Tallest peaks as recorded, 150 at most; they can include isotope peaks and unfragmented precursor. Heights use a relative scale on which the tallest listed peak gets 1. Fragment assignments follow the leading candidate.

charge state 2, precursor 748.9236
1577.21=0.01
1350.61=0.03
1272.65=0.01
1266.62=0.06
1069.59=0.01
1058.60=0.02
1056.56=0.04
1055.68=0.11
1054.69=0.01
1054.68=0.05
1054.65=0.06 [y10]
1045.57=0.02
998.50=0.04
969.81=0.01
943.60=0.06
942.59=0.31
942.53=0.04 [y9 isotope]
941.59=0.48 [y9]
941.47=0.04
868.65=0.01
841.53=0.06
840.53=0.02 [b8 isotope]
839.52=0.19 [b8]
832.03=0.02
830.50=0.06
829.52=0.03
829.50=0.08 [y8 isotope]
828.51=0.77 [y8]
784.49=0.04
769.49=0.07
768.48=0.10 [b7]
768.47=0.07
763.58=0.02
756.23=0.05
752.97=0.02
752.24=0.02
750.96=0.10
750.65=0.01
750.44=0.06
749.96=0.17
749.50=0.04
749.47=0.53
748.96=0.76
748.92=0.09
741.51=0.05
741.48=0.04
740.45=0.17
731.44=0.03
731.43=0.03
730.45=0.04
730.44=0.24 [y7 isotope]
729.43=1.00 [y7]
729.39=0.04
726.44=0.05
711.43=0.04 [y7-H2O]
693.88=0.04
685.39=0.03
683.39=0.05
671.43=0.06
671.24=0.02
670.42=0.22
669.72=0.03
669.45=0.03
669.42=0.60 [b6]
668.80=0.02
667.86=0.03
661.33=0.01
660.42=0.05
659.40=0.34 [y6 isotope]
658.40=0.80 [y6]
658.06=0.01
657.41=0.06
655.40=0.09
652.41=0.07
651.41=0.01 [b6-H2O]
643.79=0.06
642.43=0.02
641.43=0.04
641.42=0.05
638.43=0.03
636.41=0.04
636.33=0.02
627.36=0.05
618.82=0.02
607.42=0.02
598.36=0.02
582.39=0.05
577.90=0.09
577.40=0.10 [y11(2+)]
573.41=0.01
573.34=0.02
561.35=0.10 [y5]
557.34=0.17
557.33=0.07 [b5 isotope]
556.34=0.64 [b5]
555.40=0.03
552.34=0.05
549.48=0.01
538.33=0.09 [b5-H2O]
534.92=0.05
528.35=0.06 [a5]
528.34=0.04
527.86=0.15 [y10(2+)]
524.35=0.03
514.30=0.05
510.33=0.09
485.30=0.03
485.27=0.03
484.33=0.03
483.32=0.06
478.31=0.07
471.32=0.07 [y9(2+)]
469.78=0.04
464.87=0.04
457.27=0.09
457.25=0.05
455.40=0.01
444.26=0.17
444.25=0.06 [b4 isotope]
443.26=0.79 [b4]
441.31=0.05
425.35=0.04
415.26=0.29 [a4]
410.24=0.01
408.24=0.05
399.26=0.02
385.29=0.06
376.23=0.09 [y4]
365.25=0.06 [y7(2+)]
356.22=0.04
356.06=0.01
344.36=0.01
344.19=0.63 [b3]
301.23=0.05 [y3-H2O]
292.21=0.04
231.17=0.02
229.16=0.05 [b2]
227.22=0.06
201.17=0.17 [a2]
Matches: {"DLDVILVAPK[Carbamidomethyl]GSGR": "70%", "other": "30%"}
Precursor neutral mass: 1495.833 Da

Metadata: Biological source: Saccharomyces cerevisiae. Sample details: strain: BY4741; material: isolated vacuoles; genotype: vps35 deletion; time: stationary phase. Protease used: trypsin. Low-resolution MS/MS; allow 0.5 m/z on fragment masses.